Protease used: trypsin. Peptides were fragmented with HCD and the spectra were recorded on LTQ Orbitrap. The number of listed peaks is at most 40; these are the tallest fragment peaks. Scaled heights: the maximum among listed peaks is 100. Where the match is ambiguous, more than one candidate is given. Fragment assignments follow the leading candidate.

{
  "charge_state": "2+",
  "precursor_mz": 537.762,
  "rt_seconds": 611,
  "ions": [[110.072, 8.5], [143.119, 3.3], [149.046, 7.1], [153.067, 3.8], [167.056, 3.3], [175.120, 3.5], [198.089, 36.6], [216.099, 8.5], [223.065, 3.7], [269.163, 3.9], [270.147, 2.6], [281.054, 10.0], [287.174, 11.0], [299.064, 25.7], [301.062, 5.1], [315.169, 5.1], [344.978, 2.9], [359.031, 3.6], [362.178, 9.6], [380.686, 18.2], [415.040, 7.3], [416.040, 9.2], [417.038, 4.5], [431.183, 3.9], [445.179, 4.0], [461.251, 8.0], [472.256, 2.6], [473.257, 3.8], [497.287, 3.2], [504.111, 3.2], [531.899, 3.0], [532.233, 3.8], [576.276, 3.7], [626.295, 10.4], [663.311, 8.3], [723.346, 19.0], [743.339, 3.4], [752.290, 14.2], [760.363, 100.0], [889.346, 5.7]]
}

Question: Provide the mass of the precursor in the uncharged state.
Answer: 1073.509 Da. Working: subtract the proton mass 1.00728 from the m/z, then multiply by 2.

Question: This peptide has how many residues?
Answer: Residues: 11.

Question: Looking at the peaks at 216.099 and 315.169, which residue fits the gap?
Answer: The spacing of 99.070 matches valine (V), whose residue mass is 99.068.

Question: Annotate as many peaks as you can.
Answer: y1 = 175.120; y4 = 461.251; y5 = 576.276; y6 = 663.311; y7 = 760.363; y7++ = 380.686; b3 = 216.099; b4 = 315.169; y7-NH3 = 743.339; b3-H2O = 198.089; a4 = 287.174

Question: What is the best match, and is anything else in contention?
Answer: GSAVPSDSQAR
Assignment confidence: firm
Competing matches: nothing close
Looks chimeric with: DRDYSDHPSGGSYR [z=3] - y6 = 626.295; y7 = 723.346; b6 = 752.290; b7 = 889.346